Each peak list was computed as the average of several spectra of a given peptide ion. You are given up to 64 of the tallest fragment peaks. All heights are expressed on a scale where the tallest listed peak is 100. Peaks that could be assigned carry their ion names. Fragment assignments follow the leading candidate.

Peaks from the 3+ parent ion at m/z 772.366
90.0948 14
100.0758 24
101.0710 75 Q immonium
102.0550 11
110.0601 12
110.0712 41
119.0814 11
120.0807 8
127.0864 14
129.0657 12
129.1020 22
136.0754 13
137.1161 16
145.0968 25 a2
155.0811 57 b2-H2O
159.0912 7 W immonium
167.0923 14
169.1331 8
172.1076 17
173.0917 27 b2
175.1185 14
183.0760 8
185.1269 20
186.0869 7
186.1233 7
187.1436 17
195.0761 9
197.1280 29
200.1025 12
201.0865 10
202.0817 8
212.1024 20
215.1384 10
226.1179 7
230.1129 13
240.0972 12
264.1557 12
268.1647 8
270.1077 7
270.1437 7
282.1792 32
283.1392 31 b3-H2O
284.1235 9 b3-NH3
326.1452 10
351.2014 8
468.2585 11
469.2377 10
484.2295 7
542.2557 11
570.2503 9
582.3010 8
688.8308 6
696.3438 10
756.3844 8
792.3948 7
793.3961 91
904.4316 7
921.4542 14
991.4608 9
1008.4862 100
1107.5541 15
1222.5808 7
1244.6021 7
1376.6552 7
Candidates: {"ATQATLSNAM[Carbamidomethyl]DVSQPNNWPR[Carbamidomethyl]": "low"}

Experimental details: Organism(s): Escherichia coli. Fragmentation used: HCD.